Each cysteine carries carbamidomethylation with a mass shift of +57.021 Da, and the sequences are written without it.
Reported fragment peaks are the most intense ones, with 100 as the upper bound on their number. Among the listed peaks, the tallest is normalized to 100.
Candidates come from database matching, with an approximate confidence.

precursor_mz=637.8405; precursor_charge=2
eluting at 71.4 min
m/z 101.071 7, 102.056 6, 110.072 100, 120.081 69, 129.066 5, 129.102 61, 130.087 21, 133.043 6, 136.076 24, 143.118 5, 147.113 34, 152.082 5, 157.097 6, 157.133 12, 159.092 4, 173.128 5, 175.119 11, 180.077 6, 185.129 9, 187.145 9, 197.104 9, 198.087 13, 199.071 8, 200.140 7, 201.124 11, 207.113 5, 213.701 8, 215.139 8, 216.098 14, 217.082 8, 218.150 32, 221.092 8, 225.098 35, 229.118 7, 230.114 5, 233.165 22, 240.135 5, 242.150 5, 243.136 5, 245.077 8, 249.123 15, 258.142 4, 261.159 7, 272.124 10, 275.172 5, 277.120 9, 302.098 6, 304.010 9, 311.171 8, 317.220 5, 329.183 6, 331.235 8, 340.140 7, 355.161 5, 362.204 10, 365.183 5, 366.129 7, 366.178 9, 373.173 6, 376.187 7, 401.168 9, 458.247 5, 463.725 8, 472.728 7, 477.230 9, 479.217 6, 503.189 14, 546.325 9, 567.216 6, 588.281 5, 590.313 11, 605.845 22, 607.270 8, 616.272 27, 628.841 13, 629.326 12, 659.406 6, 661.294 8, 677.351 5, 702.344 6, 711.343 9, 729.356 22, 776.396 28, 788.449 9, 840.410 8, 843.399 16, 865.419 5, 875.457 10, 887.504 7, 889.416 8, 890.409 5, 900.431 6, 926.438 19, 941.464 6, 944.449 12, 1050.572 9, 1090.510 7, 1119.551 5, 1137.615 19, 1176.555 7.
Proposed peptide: HSYDIINTIAK 99%
PTMs: none
Chemical formula: C57H91N15O18
Theoretical neutral mass: 1273.6667 Da
Share of listed intensity explained: 54%
Bonds covered: 9 of 10
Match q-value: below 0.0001
From protein: Pyridine nucleotide-disulfide oxidoreductase (trxB_2, A0AAI8ML46)
Observed mass: 1273.666 Da
Order not fixed by the main ion series: Y3-D4
Peak assignments:
| m/z | ion |
|---|---|
| 110.07 | immonium H |
| 129.10 | y1-H2O |
| 225.10 | b2 |
| 147.11 | y1 |
| 218.15 | y2 |
| 616.27 | b5 |
| 136.08 | immonium Y |
| 729.36 | b6 |
| 130.09 | y1-NH3 |
| 926.44 | b8-H2O |
| 1137.62 | y10 |
| 843.40 | b7 |
| 216.10 | internal-NT |
| 503.19 | b4 |
| 198.09 | internal-NT-H2O |
| 628.84 | parent-H2O²⁺ |
| 157.13 | internal-IA-CO |
| 944.45 | b8 |
| 629.33 | parent-NH3²⁺ |
| 201.12 | y2-NH3 |
| 197.10 | a2 |
| 185.13 | internal-IA |
| 546.33 | y5 |
| 187.15 | internal-TI-CO |
| 711.34 | b6-H2O |
| 215.14 | internal-TI |
| 463.73 | b8-H2O²⁺ |
| 311.17 | internal-INT-H2O |
| 331.24 | y3 |
| 200.14 | y2-H2O |
| 366.13 | internal-SYD |
| 229.12 | internal-DI |
| 472.73 | b8²⁺ |
| 479.22 | internal-SYDI |
| 659.41 | y6 |
| 329.18 | internal-INT |
| 365.18 | b6²⁺ |
| 588.28 | a5 |
Another precursor seems to contribute: VGDEVWLDSQK [z=2] - b2 157.10, b3 272.12, y2 275.17, y3 362.20, b4 401.17, y4 477.23, y5 590.31, y6 776.40, y7 875.46, y10 1176.56

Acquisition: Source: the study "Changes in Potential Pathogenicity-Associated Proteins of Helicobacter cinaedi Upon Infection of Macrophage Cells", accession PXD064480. The specimen is from Helicobacter cinaedi CCUG 18818 = ATCC BAA-847. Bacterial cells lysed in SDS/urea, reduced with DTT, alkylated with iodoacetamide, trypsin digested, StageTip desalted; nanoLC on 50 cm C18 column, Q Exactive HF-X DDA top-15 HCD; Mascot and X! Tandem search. Sample details: strain: ATCC BAA-847. Digestion protease: trypsin.